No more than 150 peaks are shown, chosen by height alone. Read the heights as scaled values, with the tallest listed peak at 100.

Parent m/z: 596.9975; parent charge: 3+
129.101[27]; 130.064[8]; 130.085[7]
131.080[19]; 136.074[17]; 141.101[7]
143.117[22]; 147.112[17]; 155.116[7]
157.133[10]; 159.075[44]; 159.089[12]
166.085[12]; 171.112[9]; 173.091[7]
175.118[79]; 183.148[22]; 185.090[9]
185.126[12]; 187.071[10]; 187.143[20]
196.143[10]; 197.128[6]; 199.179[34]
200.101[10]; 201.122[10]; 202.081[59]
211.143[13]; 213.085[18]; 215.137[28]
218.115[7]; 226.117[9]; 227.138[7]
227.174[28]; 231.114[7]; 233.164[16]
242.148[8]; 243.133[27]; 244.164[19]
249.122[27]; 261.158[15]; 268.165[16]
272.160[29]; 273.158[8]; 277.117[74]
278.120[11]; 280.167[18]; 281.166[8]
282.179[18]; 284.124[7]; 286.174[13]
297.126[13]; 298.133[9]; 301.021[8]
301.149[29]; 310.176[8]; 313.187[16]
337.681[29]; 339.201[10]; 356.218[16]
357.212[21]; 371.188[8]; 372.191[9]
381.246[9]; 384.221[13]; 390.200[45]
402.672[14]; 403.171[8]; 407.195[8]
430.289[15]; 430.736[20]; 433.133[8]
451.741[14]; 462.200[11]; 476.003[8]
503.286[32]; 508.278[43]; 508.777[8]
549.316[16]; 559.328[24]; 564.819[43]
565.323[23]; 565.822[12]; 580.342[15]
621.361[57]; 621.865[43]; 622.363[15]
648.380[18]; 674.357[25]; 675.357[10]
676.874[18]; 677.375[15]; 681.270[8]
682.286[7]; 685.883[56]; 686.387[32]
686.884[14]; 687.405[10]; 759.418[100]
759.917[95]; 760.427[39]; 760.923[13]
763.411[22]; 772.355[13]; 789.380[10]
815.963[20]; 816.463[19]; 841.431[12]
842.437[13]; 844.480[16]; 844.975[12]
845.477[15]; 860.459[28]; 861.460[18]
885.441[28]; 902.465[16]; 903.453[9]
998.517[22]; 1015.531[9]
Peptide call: TGIFELLILDDEVRR (99%)
PTMs: none; Chemical formula: C80H133N21O25; Calculated monoisotopic mass: 1787.9781 Da; Mass error: -4.2 ppm; Cleavages seen: 12 of 14; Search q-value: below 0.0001; Observed mass: 1787.971 Da; Order not fixed by the main ion series: T1-G2, V13-R14
Marked peaks:
y1 +R: 175.118
y3 +VR: 430.289
y4 +E: 559.328
y4++: 280.167
y5 +D: 674.357
y5++: 337.681
y6 +D: 789.380
y7 +L: 902.465
y7++: 451.741
y8++ +I: 508.278
y9++ +L: 564.819
y10++ +L: 621.361
y11++ +E: 685.883
y12++ +F: 759.418
y13++ +I: 815.963
b2 +TG: 159.075
b3 +I: 272.160
y6-NH3: 772.355
y7-NH3: 885.441
y8-NH3: 998.517
y11-H2O++: 676.874
a2: 131.080
a3: 244.164
internal ELL: 356.218
internal IFE-H2O: 372.191
internal IFE: 390.200
internal IFEL: 503.286
y8++ isotope: 508.777
y9++ isotope: 565.323
y9++ 2nd isotope: 565.822
y10++ isotope: 621.865
y10++ 2nd isotope: 622.363
y5 isotope: 675.357
y11-H2O++ isotope: 677.375
y11++ isotope: 686.387
y11++ 2nd isotope: 686.884
y12++ isotope: 759.917
y13++ isotope: 816.463

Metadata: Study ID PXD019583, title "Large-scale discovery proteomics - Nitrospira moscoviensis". Organism(s): Nitrospira moscoviensis. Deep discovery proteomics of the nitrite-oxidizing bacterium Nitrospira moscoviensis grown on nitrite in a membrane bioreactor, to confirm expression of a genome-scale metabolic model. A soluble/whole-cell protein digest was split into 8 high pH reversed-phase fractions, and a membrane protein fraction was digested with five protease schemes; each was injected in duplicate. Conditions of this sample: run type: fraction series; strain: M-1; genome: NZ_CP011801.1; material: cells; medium: NOB mineral salts medium with nitrite; setting: membrane bioreactor, steady state; extract: soluble protein fraction, high pH reversed-phase fractionated; fraction: high pH fraction 6. Proteins were proteolysed with trypsin. Instrument | Q Exactive.